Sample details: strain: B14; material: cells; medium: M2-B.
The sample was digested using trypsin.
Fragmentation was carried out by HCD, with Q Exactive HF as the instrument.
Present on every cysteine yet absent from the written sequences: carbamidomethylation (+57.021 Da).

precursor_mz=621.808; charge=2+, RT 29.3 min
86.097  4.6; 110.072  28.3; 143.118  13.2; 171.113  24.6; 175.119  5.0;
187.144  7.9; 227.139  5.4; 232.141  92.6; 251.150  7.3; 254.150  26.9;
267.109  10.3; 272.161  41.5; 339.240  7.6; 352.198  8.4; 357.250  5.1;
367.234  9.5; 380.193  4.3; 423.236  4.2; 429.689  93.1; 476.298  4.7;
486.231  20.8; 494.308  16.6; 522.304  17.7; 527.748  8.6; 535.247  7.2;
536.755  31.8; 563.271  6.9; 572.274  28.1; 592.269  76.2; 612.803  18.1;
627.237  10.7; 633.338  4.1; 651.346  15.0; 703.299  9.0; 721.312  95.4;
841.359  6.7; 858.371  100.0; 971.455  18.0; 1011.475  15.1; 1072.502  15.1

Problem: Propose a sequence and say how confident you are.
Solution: VATLHEGSTDGR, 99%

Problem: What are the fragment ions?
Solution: 175.119 [y(1)], 232.141 [y(2)], 535.247 [y(5)], 592.269 [y(6)], 721.312 [y(7)], 858.371 [y(8)], 429.689 [y(8)^2], 971.455 [y(9)], 486.231 [y(9)^2], 1072.502 [y(10)], 536.755 [y(10)^2], 572.274 [y(11)^2], 171.113 [b(2)], 272.161 [b(3)], 522.304 [b(5)], 651.346 [b(6)], 1011.475 [b(10)], 703.299 [y(7)-H2O], 527.748 [y(10)-H2O^2], 563.271 [y(11)-H2O^2], 254.150 [b(3)-H2O], 367.234 [b(4)-H2O], 633.338 [b(6)-H2O], 143.118 [a(2)], 494.308 [a(5)], 612.803 [prec-H2O^2], 251.150 [LH internal], 267.109 [HE internal], 352.198 [TLH internal], 380.193 [LHE internal], 423.236 [ATLH internal], 86.097 [imm(L/I)], 110.072 [imm(H)]

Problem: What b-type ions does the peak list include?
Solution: b2, b3, b5, b6 and b10.

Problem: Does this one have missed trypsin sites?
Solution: Zero.

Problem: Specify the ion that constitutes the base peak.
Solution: The signal at m/z 858.371 is annotated y(8): the last 8 residues (HEGSTDGR), charge 1+.

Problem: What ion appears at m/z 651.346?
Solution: m/z 651.346: b(6), the first 6 residues (VATLHE), charge 1+.